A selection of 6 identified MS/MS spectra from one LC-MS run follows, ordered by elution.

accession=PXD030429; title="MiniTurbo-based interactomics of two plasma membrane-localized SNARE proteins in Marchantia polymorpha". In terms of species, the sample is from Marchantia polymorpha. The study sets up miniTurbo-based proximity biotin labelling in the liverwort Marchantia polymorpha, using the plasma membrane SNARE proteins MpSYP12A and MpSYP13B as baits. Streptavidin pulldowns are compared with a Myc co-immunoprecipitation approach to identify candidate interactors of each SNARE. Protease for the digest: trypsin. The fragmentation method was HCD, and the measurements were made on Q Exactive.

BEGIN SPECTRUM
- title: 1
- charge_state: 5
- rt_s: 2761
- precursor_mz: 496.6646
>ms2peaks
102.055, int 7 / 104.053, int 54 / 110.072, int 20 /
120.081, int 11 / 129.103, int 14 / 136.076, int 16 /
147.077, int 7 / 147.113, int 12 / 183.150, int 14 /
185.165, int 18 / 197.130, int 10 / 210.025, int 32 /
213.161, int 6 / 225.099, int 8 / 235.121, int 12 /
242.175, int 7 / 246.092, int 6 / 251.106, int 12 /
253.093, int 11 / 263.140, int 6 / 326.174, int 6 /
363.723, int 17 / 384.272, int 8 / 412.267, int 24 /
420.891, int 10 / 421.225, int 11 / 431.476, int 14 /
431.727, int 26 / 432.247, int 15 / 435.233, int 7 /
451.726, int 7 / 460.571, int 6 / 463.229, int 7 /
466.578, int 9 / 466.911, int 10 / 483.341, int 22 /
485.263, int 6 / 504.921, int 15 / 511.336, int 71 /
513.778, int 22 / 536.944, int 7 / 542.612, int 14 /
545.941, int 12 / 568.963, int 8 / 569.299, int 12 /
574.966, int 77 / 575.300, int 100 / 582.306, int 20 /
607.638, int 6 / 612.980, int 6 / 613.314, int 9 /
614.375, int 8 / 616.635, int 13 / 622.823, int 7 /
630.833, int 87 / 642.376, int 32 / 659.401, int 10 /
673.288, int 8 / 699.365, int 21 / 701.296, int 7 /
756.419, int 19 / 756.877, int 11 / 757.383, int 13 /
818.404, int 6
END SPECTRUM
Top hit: VRGVVMNPIDHPHGGGEGRAPIGR at M+1
Assignment confidence: 0.99
Modifications: none | Chemical formula: C105H172N38O30S | Protein's organism: Marchantia polymorpha
Matched peaks:
mz,ion
363.723,y7++
485.263,y10++
513.778,y11++
582.306,y12++
630.833,y13++
420.891,y13+++
699.365,y14++
466.578,y14+++
756.877,y15++
504.921,y15+++
542.612,y16+++
574.966,y17+++
612.980,y18+++
412.267,b4
511.336,b5
642.376,b6
756.419,b7
120.081,b2-NH3++
384.272,a4
483.341,a5
225.099,int(DH-CO)
235.121,int(HP)
246.092,int(MN)
253.093,int(DH)
326.174,int(PID)
463.229,int(PIDH)
102.055,imm(E)
104.053,imm(M)
110.072,imm(H)
421.225,y13+++ M+1
466.911,y14+++ M+1
575.300,y17+++ M+1
613.314,y18+++ M+1
757.383,y15++ M+1

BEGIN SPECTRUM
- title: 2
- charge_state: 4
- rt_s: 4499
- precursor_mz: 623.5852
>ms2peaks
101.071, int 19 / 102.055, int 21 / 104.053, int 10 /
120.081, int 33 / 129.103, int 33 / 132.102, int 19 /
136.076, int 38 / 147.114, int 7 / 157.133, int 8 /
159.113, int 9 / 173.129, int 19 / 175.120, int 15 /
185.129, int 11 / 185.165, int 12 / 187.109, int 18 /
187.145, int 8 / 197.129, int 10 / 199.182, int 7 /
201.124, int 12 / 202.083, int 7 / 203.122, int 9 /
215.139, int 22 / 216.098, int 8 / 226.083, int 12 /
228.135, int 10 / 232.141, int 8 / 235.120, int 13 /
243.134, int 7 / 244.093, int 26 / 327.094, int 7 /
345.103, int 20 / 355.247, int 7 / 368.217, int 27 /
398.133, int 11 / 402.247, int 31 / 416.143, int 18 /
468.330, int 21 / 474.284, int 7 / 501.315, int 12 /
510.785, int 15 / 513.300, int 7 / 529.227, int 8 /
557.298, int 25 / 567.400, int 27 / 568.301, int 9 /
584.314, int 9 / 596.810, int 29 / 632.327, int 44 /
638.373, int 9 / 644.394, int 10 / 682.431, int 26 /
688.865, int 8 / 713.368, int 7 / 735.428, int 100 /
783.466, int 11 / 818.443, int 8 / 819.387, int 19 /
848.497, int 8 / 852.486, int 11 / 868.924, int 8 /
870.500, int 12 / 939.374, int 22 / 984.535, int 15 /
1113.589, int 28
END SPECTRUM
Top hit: RVVIVDTSNEIAGDGDIPHVGIGR at M+2
Assignment confidence: 0.99
Modifications: none | Chemical formula: C106H177N33O36
Matched peaks:
mz,ion
175.120,y1
232.141,y2
402.247,y4
501.315,y5
638.373,y6
735.428,y7
368.217,y7++
510.785,y10++
568.301,y11++
596.810,y12++
632.327,y13++
688.865,y14++
355.247,b3
468.330,b4
567.400,b5
682.431,b6
783.466,b7
870.500,b8
984.535,b9
1113.589,b10
557.298,b10++
120.081,b2-NH3++
852.486,b8-H2O
157.133,int(IA-CO)
185.129,int(IA)
202.083,int(SN)
215.139,int(EI-CO)
216.098,int(NE-CO)
226.083,int(NE-H2O)
228.135,int(GIG)
235.120,int(PH)
243.134,int(EI)
244.093,int(NE)
345.103,int(GDGD)
102.055,imm(E)

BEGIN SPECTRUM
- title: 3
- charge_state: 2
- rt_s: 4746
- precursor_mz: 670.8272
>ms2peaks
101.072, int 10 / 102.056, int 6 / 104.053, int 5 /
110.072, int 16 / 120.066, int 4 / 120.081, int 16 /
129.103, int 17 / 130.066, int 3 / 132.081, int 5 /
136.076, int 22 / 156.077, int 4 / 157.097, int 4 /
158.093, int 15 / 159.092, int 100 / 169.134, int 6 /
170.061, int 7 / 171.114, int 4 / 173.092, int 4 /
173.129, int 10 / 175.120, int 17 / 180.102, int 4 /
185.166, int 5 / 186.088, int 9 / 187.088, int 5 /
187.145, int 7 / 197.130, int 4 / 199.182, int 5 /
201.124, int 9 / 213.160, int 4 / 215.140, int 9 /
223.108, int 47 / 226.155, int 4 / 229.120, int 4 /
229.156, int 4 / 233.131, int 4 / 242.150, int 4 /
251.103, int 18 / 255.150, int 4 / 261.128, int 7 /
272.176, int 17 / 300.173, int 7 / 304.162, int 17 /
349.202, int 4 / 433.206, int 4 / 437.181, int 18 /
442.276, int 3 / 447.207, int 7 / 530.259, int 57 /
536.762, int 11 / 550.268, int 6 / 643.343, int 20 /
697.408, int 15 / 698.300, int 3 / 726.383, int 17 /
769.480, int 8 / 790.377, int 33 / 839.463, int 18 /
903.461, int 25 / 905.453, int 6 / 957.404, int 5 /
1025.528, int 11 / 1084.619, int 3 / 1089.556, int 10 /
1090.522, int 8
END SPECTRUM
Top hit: SYWLM[+15.9949]IPEER at M+1
Assignment confidence: 0.90
Modifications: oxidation on M5 | Chemical formula: C61H90N14O18S
Matched peaks:
mz,ion
175.120,y1
304.162,y2
433.206,y3
530.259,y4
643.343,y5
790.377,y6
903.461,y7
251.103,b2
437.181,b3
550.268,b4
158.093,y1-NH3
726.383,y6-CH4SO
839.463,y7-CH4SO
536.762,y8-NH3++
223.108,a2
233.131,int(LM[+15.9949]-CO)
261.128,int(LM[+15.9949])
272.176,int(WL-CO)
300.173,int(WL)
447.207,int(WLM[+15.9949])
102.056,imm(E)
104.053,imm(M)
136.076,imm(Y)
159.092,imm(W)

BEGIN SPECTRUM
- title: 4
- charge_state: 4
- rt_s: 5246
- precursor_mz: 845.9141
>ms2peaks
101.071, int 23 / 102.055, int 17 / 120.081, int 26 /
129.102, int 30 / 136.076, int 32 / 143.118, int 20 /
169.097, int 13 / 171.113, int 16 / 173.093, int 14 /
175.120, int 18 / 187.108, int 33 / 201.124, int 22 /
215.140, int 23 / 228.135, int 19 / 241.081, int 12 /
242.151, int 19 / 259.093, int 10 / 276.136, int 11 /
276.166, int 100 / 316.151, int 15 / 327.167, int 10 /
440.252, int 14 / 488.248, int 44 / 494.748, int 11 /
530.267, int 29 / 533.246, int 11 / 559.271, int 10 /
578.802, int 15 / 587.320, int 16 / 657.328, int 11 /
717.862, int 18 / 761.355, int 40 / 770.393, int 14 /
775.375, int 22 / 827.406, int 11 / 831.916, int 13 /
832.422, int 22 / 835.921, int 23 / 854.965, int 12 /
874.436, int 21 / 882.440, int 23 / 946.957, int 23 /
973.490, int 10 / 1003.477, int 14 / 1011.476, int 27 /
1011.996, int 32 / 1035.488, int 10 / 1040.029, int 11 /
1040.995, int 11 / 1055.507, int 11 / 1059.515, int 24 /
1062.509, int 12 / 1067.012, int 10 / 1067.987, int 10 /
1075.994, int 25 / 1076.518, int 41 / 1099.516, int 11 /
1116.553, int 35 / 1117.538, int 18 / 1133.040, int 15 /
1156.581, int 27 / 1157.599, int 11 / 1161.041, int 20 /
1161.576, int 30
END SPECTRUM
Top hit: GRGFDLDLNAGLEEETLDFQSVKEEVPDTR at M+1
Assignment confidence: 0.99
Modifications: none | Chemical formula: C145H227N39O54
Matched peaks:
mz,ion
175.120,y1
276.166,y2
488.248,y4
587.320,y5
973.490,y8
717.862,y12++
775.375,y13++
831.916,y14++
882.440,y15++
946.957,y16++
1011.476,y17++
1075.994,y18++
1161.041,y20++
533.246,b5
761.355,b7
874.436,b8
494.748,b9++
1059.515,b10
530.267,b10++
1116.553,b11
1035.488,b28+++
1067.012,y18-H2O++
1099.516,b11-NH3
143.118,int(GL-CO)
169.097,int(SV-H2O)
171.113,int(GL)
187.108,int(SV)
215.140,int(TL)
228.135,int(LN)
241.081,int(EE-H2O)
242.151,int(AGL)
259.093,int(EE)
101.071,imm(Q)
102.055,imm(E)
120.081,imm(F)
832.422,y14++ M+1

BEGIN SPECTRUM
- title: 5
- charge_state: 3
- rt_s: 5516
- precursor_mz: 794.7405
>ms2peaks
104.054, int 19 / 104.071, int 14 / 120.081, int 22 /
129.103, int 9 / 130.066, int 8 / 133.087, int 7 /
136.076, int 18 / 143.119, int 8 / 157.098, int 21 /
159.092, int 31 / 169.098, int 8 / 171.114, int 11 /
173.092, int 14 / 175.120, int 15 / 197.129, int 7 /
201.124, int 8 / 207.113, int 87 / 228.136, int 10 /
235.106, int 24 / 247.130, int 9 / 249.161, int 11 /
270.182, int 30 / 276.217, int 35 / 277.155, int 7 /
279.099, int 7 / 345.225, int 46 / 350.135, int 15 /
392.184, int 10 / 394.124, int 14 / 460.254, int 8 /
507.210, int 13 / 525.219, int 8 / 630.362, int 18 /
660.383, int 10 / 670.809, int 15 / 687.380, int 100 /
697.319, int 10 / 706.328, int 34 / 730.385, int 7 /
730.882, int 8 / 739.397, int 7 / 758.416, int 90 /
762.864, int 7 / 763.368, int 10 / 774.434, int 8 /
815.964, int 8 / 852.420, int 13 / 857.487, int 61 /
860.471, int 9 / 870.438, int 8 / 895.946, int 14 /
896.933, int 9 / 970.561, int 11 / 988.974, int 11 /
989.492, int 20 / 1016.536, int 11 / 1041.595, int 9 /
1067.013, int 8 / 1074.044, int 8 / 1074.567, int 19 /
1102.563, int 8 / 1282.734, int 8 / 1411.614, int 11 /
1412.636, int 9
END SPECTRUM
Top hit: SFDGC[+57.0215]ANPHLGLAAIVAGGLDGLR at M+1
Assignment confidence: 0.99
Modifications: carbamidomethylation on C5 | Chemical formula: C103H165N31O32S
Matched peaks:
mz,ion
175.120,y1
345.225,y3
460.254,y4
630.362,y6
687.380,y7
758.416,y8
857.487,y9
970.561,y10
1041.595,y11
1282.734,y14
1016.536,y21++
1074.044,y22++
235.106,b2
350.135,b3
670.809,b13++
1411.614,b14
706.328,b14++
762.864,b15++
697.319,b14-H2O++
895.946,b19-H2O++
207.113,a2
143.119,int(LG-CO)
171.114,int(LG)
228.136,int(VAG)
120.081,imm(F)
763.368,b15++ M+1

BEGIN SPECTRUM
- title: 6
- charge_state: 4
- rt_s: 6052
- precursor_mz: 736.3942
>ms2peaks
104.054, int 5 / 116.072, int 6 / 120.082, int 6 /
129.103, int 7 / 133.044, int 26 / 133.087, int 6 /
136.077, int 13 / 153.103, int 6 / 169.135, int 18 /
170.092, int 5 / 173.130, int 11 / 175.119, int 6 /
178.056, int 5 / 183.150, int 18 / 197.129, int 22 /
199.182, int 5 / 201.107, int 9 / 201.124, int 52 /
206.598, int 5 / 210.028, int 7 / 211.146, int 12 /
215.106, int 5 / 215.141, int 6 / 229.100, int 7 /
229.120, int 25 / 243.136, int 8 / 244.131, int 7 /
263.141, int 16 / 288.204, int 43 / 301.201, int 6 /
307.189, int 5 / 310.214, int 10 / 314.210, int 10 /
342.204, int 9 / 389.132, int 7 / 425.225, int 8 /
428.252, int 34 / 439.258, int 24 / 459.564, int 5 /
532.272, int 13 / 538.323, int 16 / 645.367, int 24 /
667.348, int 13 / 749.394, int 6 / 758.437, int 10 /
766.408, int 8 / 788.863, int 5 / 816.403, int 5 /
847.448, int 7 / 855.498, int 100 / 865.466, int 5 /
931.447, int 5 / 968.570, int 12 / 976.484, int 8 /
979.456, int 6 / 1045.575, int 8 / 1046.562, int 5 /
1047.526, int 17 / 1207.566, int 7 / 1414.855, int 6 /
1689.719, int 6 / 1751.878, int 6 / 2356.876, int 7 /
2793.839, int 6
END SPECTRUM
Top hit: DLIDKYVEAC[+57.0215]PMPVLEVLPLIEDIR at M+2
Assignment confidence: 0.99
Modifications: carbamidomethylation on C10 | Chemical formula: C133H218N30O40S2 | Protein's organism: Marchantia polymorpha
Matched peaks:
mz,ion
175.119,y1
288.204,y2
532.272,y4
645.367,y5
758.437,y6
855.498,y7
428.252,y7++
968.570,y8
229.120,b2
342.204,b3
847.448,b7
976.484,b8
1047.526,b9
1207.566,b10
816.403,b14++
201.124,a2
314.210,a3
169.135,int(PV-CO)
183.150,int(LP-CO)
197.129,int(PV)
201.107,int(PM-CO)
211.146,int(LP)
215.141,int(LE-CO)
229.100,int(PM)
243.136,int(LE)
244.131,int(DK)
263.141,int(YV)
310.214,int(PVL)
389.132,int(C[+57.0215]PM)
425.225,int(PMPV)
439.258,int(PVLE)
538.323,int(PVLEV)
667.348,int(PMPVLE)
104.054,imm(M)
133.044,imm(C(cam))
136.077,imm(Y)